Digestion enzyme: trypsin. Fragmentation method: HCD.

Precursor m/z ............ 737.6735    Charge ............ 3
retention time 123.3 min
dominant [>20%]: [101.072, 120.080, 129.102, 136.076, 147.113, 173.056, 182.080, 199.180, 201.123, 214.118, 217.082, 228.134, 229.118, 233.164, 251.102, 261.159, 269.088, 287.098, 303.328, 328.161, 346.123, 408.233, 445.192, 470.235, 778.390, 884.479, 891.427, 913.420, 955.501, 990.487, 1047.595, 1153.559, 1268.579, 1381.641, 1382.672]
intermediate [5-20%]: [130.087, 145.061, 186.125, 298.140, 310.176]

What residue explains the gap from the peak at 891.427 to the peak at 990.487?
Spacing 99.060 -> valine (V), residue mass 99.068.

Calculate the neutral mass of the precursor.
The m/z less the proton mass (1.00728), all multiplied by 3, is 2209.999 Da.

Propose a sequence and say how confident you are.
DGNVSEEVIDYVESHDLYK, firm

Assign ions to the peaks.
129.102 y1-H2O, 130.087 y1-NH3, 136.076 immonium Y, 145.061 a2, 147.113 y1, 173.056 b2, 186.125 int NV-CO, 201.123 int EV-CO, 214.118 int NV, 217.082 int SE, 229.118 int EV, 269.088 b3-H2O, 287.098 b3, 310.176 y2, 346.123 int SEE, 445.192 int VSEE, 891.427 y7, 913.420 y15++, 990.487 y8, 1153.559 y9, 1268.579 y10

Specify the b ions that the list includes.
b2 and b3.